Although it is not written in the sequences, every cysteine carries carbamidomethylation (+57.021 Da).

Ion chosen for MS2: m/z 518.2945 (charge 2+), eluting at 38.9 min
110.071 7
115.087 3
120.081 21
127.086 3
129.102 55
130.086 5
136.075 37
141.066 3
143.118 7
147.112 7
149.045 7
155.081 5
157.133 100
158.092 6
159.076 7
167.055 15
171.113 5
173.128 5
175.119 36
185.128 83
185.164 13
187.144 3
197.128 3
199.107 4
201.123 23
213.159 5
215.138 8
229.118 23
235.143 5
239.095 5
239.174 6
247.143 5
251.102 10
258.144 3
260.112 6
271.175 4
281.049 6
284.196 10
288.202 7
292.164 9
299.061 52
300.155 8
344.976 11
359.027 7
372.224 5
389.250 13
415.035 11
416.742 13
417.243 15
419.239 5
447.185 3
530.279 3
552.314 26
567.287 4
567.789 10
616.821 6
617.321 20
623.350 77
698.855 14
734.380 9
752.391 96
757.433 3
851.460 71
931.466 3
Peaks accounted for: y1 175.119, y2 288.202, y3 389.250, y4 552.314, y5 623.350, y6 752.391, y7 851.460, b2 185.128, b3 284.196, y1-NH3 158.092, y2-NH3 271.175, y3-NH3 372.224, y6-H2O 734.380, a2 157.133, internal LV-CO 185.164, internal TI-CO 187.144, internal TI-H2O 197.128, internal VE-CO 201.123, internal LV 213.159, internal TI 215.138, internal VE 229.118, internal VEA 300.155, immonium Y 136.075
Best match: ALVEAYTIR
Reliability: confident
Other contenders: none
Modifications: none
Calculated mass: 1034.5760 Da
Explained intensity: 63%
Backbone bonds with an ion: 7 of 8
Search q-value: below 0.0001
Protein: Uncharacterized protein (PTTT1_LOCUS33132, A0A8J9TGG8)
Residues: 71-79
Precursor neutral mass: 1034.574 Da
Stretches of unproven order: A1-L2

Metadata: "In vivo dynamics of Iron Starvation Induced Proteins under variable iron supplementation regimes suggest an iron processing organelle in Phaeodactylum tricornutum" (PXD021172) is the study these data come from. This one is from Phaeodactylum tricornutum. Sample conditions: material: cells. Cleavage enzyme: trypsin. Acquisition instrument: Q Exactive Plus.